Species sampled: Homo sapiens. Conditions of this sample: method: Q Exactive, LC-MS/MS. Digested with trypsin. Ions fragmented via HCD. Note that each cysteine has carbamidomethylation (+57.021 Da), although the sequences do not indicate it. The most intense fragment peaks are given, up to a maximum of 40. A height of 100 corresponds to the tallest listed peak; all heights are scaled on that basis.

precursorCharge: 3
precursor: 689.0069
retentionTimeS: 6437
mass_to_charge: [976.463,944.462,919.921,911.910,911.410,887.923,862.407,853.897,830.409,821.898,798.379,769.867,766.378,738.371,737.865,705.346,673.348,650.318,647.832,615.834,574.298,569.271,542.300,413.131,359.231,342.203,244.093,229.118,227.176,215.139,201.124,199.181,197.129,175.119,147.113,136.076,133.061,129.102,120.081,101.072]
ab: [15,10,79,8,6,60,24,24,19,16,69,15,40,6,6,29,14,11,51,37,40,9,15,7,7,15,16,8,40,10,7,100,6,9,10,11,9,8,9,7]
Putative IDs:
  ILDQGEDFPASEM[+15.9949]TRIAR, 99%
PTMs: oxidation on M13
Chemical formula: C87H141N25O31S
Calculated monoisotopic mass: 2063.9946 Da
Precursor error: +2.1 ppm
Bond coverage: 10 of 17
Species: Homo sapiens
Neutral mass: 2063.999 Da
Residues whose order the peaks leave open: P9-R15, I16-A17
Peak identities: 101.072 -> Q immonium, 120.081 -> F immonium, 175.119 -> y1, 199.181 -> a2, 201.124 -> internal LD-CO, 227.176 -> b2, 229.118 -> internal LD, 244.093 -> internal DQ, 342.203 -> b3, 542.300 -> y10-CH4SO 2+, 574.298 -> y10 2+, 615.834 -> y11-CH4SO 2+, 647.832 -> y11 2+, 673.348 -> y12-CH4SO 2+, 705.346 -> y12 2+, 737.865 -> y13-CH4SO 2+, 738.371 -> y13-CH4SO 2+ isotope, 766.378 -> y14-CH4SO 2+, 769.867 -> y13 2+, 798.379 -> y14 2+, 830.409 -> y15-CH4SO 2+, 853.897 -> b15 2+, 862.407 -> y15 2+, 887.923 -> y16-CH4SO 2+, 911.410 -> y16-NH3 2+, 911.910 -> y16-NH3 2+ isotope, 919.921 -> y16 2+, 944.462 -> y17-CH4SO 2+, 976.463 -> y17 2+